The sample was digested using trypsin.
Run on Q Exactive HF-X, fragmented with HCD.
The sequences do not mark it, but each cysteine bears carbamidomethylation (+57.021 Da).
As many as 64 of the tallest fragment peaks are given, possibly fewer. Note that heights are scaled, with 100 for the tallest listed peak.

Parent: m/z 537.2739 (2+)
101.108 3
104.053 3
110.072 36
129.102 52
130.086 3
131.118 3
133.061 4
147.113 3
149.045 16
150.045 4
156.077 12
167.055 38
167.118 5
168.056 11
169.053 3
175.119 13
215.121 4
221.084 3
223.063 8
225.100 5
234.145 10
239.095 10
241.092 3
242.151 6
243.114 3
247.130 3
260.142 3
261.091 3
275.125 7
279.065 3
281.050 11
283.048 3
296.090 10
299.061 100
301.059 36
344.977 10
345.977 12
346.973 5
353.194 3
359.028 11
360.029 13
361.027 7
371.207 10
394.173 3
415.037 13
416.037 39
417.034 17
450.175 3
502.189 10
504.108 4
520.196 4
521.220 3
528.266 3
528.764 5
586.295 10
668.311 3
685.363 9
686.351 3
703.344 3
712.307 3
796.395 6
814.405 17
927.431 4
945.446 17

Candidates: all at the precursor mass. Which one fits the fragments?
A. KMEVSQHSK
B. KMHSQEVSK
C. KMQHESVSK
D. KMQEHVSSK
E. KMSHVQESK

Answer: A, KMEVSQHSK.

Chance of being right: 99%
Peak annotations: a1 (101.108) | imm M (104.053) | imm H (110.072) | y1-H2O (129.102) | y1-NH3 (130.086) | y1 (147.113) | y2 (234.145) | b2-NH3 (243.114) | b2 (260.142) | y3-H2O (353.194) | y3 (371.207) | p-H2O^2 (528.266) | p-NH3^2 (528.764) | y5 (586.295) | y6 (685.363) | b6 (703.344) | y7-H2O (796.395) | y7 (814.405) | b8 (927.431) | y8 (945.446)